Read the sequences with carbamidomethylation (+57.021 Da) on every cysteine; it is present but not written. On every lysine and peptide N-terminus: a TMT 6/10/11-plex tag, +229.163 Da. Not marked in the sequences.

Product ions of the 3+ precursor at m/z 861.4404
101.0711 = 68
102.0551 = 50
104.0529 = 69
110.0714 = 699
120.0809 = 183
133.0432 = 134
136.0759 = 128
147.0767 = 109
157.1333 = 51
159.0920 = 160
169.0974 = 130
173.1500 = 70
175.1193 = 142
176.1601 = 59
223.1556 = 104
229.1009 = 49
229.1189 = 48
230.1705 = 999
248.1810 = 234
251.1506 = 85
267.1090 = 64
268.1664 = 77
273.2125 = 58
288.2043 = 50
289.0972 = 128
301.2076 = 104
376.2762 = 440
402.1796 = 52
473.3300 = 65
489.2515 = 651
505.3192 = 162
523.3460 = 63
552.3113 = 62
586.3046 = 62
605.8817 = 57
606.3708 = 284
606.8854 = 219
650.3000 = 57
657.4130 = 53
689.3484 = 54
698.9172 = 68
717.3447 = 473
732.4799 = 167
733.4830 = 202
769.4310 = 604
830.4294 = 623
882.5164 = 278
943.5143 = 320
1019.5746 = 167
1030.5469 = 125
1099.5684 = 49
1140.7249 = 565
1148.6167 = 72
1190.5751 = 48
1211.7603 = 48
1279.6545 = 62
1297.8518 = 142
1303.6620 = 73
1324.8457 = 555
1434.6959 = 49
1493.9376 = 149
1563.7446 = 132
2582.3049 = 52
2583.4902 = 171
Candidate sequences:
- SGDPMILSCLMEHLYTEK - firm
Chemical formula: C107[13C]8H186N24[15N]2O34S3
Explained intensity: 62%
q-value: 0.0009
Species: Homo sapiens
Order not shown by the fragments: S1-D3
Fragment assignments: 102.0551 E immonium | 104.0529 M immonium | 110.0714 H immonium | 133.0432 C(cam) immonium | 136.0759 Y immonium | 223.1556 internal HL-CO | 229.1009 internal PM | 230.1705 intact tag | 251.1506 internal HL | 267.1090 internal EH | 376.2762 y1+ | 489.2515 b3+ | 505.3192 y2+ | 586.3046 b4+ | 606.3708 y3+ | 689.3484 a5+ | 717.3447 b5+ | 769.4310 y4+ | 830.4294 b6+ | 882.5164 y5+ | 943.5143 b7+ | 1019.5746 y6+ | 1030.5469 b8+ | 1148.6167 y7+ | 1190.5751 b9+ | 1279.6545 y8+ | 1303.6620 b10+ | 1434.6959 b11+ | 1563.7446 b12+ | 2582.3049 p+

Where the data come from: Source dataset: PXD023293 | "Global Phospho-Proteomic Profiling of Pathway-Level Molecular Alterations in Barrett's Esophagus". Material from Homo sapiens was analysed. The digestion used trypsin. Data were collected on Q Exactive HF-X. Fragments with a clear isotope pattern were recalculated as singly charged ions.